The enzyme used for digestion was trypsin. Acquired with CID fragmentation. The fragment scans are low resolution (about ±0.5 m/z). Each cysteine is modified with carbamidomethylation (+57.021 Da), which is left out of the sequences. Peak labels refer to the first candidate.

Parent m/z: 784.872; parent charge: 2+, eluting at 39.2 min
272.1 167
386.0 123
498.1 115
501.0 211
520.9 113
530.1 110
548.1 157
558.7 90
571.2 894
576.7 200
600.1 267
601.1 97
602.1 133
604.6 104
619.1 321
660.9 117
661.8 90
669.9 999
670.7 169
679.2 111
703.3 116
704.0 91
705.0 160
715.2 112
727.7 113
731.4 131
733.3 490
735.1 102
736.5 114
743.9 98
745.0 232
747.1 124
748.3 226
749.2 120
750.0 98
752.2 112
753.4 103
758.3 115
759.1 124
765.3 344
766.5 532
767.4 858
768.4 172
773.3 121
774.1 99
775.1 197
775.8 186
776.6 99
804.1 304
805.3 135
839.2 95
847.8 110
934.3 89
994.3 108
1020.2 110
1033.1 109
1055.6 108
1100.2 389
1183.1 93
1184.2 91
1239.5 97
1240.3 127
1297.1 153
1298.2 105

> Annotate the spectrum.
272.1 y2 | 386.0 y3 | 501.0 y4 | 600.1 y5 | 804.1 y7 | 1239.5 y11 | 669.9 y12++ | 765.3 b7 | 619.1 b6-H2O | 747.1 y6 or b7-H2O | 775.8 p-H2O++ | 601.1 y5 iso1 | 805.3 y7 iso1

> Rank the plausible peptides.
- TEVGYSQGFVDNPR (0.99)